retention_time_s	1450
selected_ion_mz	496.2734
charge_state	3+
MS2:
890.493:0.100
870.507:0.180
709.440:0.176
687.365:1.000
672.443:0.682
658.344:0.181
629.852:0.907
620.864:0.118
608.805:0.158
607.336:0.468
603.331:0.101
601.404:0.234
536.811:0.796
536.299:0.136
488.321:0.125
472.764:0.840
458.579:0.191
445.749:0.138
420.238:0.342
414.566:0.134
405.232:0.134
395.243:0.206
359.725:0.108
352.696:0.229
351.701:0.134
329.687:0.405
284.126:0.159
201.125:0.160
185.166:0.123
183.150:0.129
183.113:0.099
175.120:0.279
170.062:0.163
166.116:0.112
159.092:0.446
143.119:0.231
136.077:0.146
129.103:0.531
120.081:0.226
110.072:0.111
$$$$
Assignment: LDWKLEELERR
Est. probability: 99%
Other candidates: none
Formula: C66H107N19O20; Theoretical neutral mass: 1485.7940 Da; Mass error: +3.0 ppm; Share of listed intensity explained: 47%; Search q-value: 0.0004; Order taken from the database: L5-E6, E7-E9
Fragment matches: 687.365 (y10++), 629.852 (y9++), 472.764 (y7++), 536.811 (y8++), 159.092 (immonium W), 420.238 (y9+++), 175.120 (y1+), 458.579 (y10+++), 201.125 (a2+), 351.701 (y5++), 166.116 (y2++)
Probable co-eluting peptide: APARPNPIALTLVR, 3+, precursor 496.97. Ions: 488.321 (y4+), 601.404 (y5+), 607.336 (b6+), 672.443 (y6+)

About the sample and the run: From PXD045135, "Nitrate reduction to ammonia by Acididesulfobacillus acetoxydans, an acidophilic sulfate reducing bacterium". Sample origin: Acididesulfobacillus acetoxydans. Recorded for this sample: strain: DSM 29876; material: cells; medium: anoxic basal medium with glycerol and yeast extract; time: mid-exponential phase; treatment: nitrate as electron acceptor (20 mM nitrate). The protease here was trypsin. Precursors were fragmented using HCD; instrument: Orbitrap Exploris 480.